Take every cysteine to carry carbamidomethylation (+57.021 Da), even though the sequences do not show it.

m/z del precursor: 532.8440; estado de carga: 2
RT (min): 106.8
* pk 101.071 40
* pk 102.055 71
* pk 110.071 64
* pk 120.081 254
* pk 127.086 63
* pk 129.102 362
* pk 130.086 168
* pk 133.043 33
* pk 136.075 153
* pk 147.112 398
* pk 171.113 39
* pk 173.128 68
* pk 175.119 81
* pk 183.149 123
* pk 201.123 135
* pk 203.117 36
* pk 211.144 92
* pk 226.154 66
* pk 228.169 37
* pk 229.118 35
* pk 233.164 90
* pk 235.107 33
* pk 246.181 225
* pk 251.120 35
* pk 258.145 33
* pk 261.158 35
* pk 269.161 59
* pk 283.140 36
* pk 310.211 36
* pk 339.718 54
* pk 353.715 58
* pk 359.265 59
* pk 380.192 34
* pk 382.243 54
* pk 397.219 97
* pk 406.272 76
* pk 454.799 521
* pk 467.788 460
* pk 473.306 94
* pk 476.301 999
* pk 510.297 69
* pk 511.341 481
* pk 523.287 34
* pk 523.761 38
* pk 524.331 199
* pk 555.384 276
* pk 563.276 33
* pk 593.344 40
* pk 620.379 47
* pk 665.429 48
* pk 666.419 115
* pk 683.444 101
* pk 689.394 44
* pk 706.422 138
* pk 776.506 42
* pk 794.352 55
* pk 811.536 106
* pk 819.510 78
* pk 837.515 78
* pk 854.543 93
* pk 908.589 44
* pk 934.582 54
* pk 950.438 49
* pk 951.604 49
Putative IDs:
1. (+43.01)-LPKQPVIVK - 99%
Modified residues: carbamylation on the N-terminus | Precursor mass error: -1.8 ppm | Bonds covered: 7 of 8 | Source protein: Large ribosomal subunit protein uL15 (RPL27A, P46776) | Taxon: Homo sapiens
Peak identities: {"101.071": "immonium Q", "129.102": "a1", "130.086": "y1-NH3", "147.112": "y1", "226.154": "a2", "228.169": "y2-H2O", "246.181": "y2", "310.211": "internal-PVI", "353.715": "b6^2", "359.265": "y3", "382.243": "b3", "406.272": "y7^2", "454.799": "y8^2", "510.297": "b4", "524.331": "parent-NH3^2", "555.384": "y5", "666.419": "y6-NH3", "683.444": "y6", "689.394": "b6-NH3", "706.422": "b6", "811.536": "y7", "819.510": "b7", "908.589": "y8"}

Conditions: The material is from Homo sapiens. Sample conditions: material: cell line; strain: 59M. The protease here was trypsin. Which fragmentation method? HCD.